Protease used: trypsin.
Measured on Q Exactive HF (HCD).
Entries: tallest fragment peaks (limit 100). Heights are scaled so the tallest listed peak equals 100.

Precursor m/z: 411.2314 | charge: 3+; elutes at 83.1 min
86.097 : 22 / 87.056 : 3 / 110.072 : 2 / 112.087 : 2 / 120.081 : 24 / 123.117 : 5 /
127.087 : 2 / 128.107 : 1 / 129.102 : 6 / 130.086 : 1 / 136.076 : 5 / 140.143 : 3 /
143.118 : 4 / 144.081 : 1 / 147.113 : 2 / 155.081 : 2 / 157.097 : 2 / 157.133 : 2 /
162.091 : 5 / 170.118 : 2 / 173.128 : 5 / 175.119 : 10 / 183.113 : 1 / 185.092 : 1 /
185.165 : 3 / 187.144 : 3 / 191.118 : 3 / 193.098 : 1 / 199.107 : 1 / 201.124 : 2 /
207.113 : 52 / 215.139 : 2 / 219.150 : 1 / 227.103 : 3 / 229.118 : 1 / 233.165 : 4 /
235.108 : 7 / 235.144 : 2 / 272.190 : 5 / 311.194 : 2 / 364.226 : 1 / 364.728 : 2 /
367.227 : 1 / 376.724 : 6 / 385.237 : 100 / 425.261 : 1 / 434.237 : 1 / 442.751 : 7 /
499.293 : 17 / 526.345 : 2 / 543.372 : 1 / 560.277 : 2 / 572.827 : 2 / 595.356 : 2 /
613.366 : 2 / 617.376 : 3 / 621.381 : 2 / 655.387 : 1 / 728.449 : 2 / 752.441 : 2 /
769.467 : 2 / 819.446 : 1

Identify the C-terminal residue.
Residue: arginine (R).

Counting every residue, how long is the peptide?
10 amino acid residues.

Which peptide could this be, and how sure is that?
SFIDPEVLRR
Estimated probability: 0.99

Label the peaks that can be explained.
86.097 immonium L/I | 112.087 immonium R-NH3 | 120.081 immonium F | 175.119 y1 | 199.107 internal-PE-CO | 201.124 internal-ID-CO | 207.113 a2 | 227.103 internal-PE | 229.118 internal-ID | 235.108 b2 | 272.190 y4++ | 376.724 y6-NH3++ | 385.237 y6++ | 434.237 y7-NH3++ | 442.751 y7++ | 499.293 y8++ | 526.345 y4-NH3 | 543.372 y4 | 560.277 b5 | 572.827 y9++ | 595.356 internal-PEVLR | 655.387 y5-NH3 | 752.441 y6-NH3 | 769.467 y6

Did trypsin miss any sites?
The sequence shows 1: after R9.

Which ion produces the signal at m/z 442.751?
That's y7++ at m/z 442.751, in other words the last 7 residues (DPEVLRR), charge 2+.

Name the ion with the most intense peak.
Peak m/z 385.237 -> y6++: the last 6 residues (PEVLRR), charge 2+.